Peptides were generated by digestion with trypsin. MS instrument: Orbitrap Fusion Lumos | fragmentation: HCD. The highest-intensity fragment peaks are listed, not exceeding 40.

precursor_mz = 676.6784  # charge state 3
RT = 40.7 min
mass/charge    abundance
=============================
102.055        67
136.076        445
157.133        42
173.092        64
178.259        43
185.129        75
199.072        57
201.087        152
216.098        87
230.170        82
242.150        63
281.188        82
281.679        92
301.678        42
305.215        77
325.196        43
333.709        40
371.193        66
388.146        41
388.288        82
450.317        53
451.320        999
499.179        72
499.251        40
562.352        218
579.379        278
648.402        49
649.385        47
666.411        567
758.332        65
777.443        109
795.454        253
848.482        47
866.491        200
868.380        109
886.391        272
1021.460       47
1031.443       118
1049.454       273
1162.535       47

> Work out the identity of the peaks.
451.320 y(1)
666.411 y(3)
136.076 Y immonium
579.379 y(2)
1049.454 b(11)
886.391 b(10)
795.454 y(4)
562.352 y(2)-NH3
866.491 y(5)
201.087 AE internal
1031.443 b(11)-H2O
868.380 b(10)-H2O
777.443 y(4)-H2O
281.679 y(2)-NH3 2+
216.098 SQ internal
305.215 tag ion
185.129 LA internal
102.055 E immonium
371.193 b(4)
758.332 b(8)
173.092 AE-CO internal
242.150 b(3)
648.402 y(3)-H2O
1162.535 b(12)
649.385 y(3)-NH3
848.482 y(5)-H2O
1021.460 a(11)
325.196 y(3)-NH3 2+
157.133 LA-CO internal
388.146 QGSD internal
499.251 b(5)
333.709 y(3) 2+

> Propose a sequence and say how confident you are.
AGLEQGSDAGYLAESQK[TMTpro]
ID confidence: 0.99

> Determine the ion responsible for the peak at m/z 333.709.
m/z 333.709 is identified as y(3) 2+, representing the last 3 residues (SQK), charge 2+.

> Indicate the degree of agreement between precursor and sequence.
The calculated m/z comes out at 676.6783, for an error of +0.1 ppm.

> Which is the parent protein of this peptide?
Trifunctional enzyme subunit alpha, mitochondrial (Hadha, Q8BMS1), residues 310 to 326.